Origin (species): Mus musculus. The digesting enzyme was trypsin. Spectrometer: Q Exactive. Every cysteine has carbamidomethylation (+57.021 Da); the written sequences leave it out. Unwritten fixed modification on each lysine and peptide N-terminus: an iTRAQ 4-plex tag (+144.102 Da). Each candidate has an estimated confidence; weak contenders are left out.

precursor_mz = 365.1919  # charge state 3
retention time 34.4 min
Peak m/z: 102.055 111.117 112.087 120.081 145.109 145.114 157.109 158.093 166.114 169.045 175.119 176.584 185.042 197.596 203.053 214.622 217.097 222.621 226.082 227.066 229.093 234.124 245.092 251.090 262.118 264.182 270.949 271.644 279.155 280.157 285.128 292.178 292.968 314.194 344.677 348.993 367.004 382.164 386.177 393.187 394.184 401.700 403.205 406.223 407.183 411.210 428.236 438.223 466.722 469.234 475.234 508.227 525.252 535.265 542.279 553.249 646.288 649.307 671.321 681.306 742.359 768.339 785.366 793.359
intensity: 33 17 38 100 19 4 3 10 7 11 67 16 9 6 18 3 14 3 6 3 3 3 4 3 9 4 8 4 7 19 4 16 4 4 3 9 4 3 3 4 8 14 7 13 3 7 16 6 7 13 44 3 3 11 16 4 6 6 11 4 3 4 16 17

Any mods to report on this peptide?
No reportable modification.

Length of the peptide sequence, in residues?
7 residues in total.

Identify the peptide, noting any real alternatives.
  FNENNRR [99%]

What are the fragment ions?
120.081 F immonium, 175.119 y1, 112.087 R-NH3 immonium, 102.055 E immonium, 280.157 y4++, 145.109 tag ion, 428.236 y3-NH3, 292.178 b1, 785.366 y6-NH3, 542.279 y4-NH3, 401.700 y6++, 406.223 b2, 535.265 b3, 671.321 y5-NH3, 158.093 y1-NH3, 166.114 y2++, 649.307 b4, 314.194 y2-NH3, 393.187 y6-NH3++, 271.644 y4-NH3++, 264.182 a1, 344.677 y5++, 157.109 y1-H2O, 214.622 y3-NH3++, 229.093 int(NN)

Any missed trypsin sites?
1 left uncut: after R6.

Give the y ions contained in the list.
y1, y2, y4, y5 and y6.